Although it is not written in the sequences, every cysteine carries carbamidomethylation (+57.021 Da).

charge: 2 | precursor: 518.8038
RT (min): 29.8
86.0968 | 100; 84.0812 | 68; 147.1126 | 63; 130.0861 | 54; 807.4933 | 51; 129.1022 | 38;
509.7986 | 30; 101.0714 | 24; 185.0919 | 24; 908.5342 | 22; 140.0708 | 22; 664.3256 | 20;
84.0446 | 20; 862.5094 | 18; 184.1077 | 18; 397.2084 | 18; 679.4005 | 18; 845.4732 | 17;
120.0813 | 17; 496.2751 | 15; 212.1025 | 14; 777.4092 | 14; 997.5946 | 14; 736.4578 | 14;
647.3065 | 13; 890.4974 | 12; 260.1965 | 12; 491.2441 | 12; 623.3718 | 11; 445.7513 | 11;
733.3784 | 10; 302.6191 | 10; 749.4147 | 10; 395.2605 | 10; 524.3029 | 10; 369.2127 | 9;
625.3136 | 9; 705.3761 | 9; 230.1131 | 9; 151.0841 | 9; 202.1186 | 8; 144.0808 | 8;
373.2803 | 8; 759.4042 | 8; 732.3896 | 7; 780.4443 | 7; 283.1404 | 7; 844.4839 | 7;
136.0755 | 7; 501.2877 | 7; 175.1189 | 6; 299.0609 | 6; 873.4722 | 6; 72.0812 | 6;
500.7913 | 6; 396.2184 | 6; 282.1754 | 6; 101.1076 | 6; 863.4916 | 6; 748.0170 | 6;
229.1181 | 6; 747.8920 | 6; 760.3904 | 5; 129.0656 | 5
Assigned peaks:
y1+	147.1126
y2+	260.1965
y3+	373.2803
y4+	524.3029
y5+	623.3718
y6+	736.4578
y7+	807.4933
y8+	908.5342
b2+	230.1131
b6+	664.3256
b7+	777.4092
b8+	890.4974
y1-H2O+	129.1022
y1-NH3+	130.0861
b2-H2O+	212.1025
b3-H2O+	283.1404
b4-NH3+	397.2084
b5-NH3+	496.2751
b7-H2O+	759.4042
b7-NH3+	760.3904
b8-NH3+	873.4722
a1+	101.0714
a2+	202.1186
a7+	749.4147
precursor-H2O++	509.7986
imm V	72.0812
imm Q-NH3	84.0446
imm K-NH3	84.0812
imm L/I	86.0968
imm K	101.1076
ID: QTALVELLK with a sodium ion in place of a proton (+21.982 Da) (unlocalised), 0.90
Source protein: Albumin (ALB, P02769); Measured neutral mass: 1035.593 Da

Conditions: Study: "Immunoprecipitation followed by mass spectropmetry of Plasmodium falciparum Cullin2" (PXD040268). Organism: Plasmodium falciparum 3D7. Sample conditions: material: asexual blood-stage parasites (saponin-isolated); genotype: PfCullin-2-cDDHA knock-in (HA-tagged); treatment: bait PfCullin-2-HA; extract: anti-HA immunoprecipitate. The peptides come from proteins digested with trypsin. The instrument in this experiment was Q Exactive HF; ions were fragmented by HCD.